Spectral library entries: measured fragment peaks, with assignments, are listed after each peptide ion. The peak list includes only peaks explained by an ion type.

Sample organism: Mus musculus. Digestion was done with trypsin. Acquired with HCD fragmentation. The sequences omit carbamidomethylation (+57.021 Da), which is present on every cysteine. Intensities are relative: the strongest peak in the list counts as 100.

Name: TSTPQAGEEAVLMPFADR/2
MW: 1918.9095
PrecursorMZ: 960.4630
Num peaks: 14
175.119 83 y1
297.155 35 internal PQA
354.178 19 internal PQAG
605.305 100 y5
736.340 52 y6
815.897 24 y15++
849.429 66 y7
857.422 17 y16-H2O++
948.501 34 y8
1019.537 37 y9
1148.577 42 y10
1277.618 23 y11
1334.646 78 y12
1405.680 74 y13
Confidence: very strong, 99%

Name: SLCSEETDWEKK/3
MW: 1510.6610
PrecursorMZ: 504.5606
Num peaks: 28
129.103 47 y1-H2O
130.087 13 y1-NH3
133.043 25 Imm-C(cam)
147.113 22 y1
159.092 11 Imm-W
173.129 100 a2
189.087 8 internal SE-CO
201.124 12 b2
217.082 6 internal SE
220.075 11 internal CS-CO
248.071 8 internal CS
275.208 14 y2
316.129 3 internal WE
359.101 6 internal CSE-H2O
377.112 6 internal CSE
386.239 4 y3-H2O
404.250 3 y3
576.264 4 y9++
590.330 12 y4
647.769 5 y10-NH3++
656.282 7 y10++
705.361 6 y5
806.407 10 y6
917.439 3 y7-H2O
935.451 9 y7
1046.466 4 y8-H2O
1064.488 10 y8
1151.514 5 y9
Confidence: very strong, 99%

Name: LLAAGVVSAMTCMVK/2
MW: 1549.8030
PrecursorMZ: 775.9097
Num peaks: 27
129.102 44 y1-H2O
130.086 15 y1-NH3
147.113 24 y1
185.129 13 internal LA
199.181 85 a2
200.103 18 internal AAG
227.175 100 b2
228.135 18 internal AGV
256.166 14 internal LAA
298.213 53 b3
299.172 28 internal AAGV
313.188 20 internal LAAG
377.223 8 y3
393.127 10 internal MTC
426.271 10 b5
497.344 10 a6
525.340 10 b6
537.252 21 y4
638.300 25 y5
769.341 18 y6
840.379 22 y7
927.410 69 y8
1026.479 73 y9
1125.550 13 y10
1182.568 37 y11
1253.614 19 y12
1324.647 21 y13
Confidence: very strong, 99%

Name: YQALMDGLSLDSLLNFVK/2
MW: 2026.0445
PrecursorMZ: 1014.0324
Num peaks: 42
147.113 8 y1
157.134 6 internal AL-CO
185.129 7 internal AL
200.103 6 internal QA
201.123 3 internal LS
228.135 4 internal LN
246.181 8 y2
262.118 5 internal NF
264.134 3 a2
275.103 17 b2-NH3
286.140 3 internal DGL
292.129 99 b2
304.096 4 internal MDG
313.187 11 internal QAL
316.150 3 internal SLD
346.140 7 b3-NH3
361.189 4 internal NFV
363.166 100 b3
375.202 5 internal LNF
393.250 10 y3
417.178 3 internal LMDG
429.238 4 internal LSLD
448.256 8 a4
459.226 4 b4-NH3
476.253 10 b4
490.268 5 y4-NH3
507.293 25 y4
607.291 3 b5
620.378 19 y5
733.462 7 y6
820.494 22 y7
935.521 16 y8
1048.605 13 y9
1135.637 36 y10
1248.722 7 y11
1305.743 27 y12
1402.767 3 y13-H2O
1403.742 3 y13-NH3
1420.770 26 y13
1551.811 25 y14
1664.894 9 y15
1735.931 12 y16
Confidence: very strong, 99%